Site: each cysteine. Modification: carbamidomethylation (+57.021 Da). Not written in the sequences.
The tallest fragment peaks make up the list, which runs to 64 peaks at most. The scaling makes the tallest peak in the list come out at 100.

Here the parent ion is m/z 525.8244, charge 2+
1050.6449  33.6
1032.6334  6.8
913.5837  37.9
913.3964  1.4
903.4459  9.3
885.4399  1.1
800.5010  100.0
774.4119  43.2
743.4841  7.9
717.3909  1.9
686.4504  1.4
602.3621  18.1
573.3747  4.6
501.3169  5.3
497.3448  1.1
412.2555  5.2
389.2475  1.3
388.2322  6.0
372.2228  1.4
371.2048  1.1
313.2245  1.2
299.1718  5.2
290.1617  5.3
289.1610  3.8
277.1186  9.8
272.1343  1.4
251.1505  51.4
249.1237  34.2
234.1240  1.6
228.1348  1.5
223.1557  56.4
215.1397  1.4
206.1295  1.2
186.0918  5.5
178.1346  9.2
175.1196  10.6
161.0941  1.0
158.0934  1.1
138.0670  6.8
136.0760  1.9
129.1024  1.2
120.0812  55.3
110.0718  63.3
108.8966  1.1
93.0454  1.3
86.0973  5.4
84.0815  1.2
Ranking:
#1 HLGGLAIITR (prob. 0.99)
Molecular formula: C47H83N15O12 | Calculated mass: 1049.6346 Da | Share of listed intensity explained: 62% | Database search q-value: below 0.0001 | Order taken from the database: A6-I7, I8-T9
Fragment ions: L/I immonium = 86.0973; H immonium = 110.0718; y1-NH3 = 158.0934; y1 = 175.1196; int(IT) = 215.1397; a2 = 223.1557; int(LGG) = 228.1348; b2 = 251.1505; b3-H2O = 290.1617; int(GGLA) = 299.1718; y3-NH3 = 372.2228; y3 = 389.2475; y5 = 573.3747; y6 = 686.4504; y7 = 743.4841; y8 = 800.5010; y9 = 913.5837; p = 1050.6449

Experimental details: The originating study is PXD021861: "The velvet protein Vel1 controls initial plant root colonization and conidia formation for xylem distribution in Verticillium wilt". Sample source (organism): Verticillium dahliae JR2. Sample details: strain: JR2; material: mycelium; medium: potato dextrose medium; time: 72 h growth; extract: GFP-Trap affinity pull-down. Enzyme: trypsin. Instrument used: Q Exactive HF. Peaks come from MaxQuant's processed lists, in which most multiply charged fragments are given as 1+.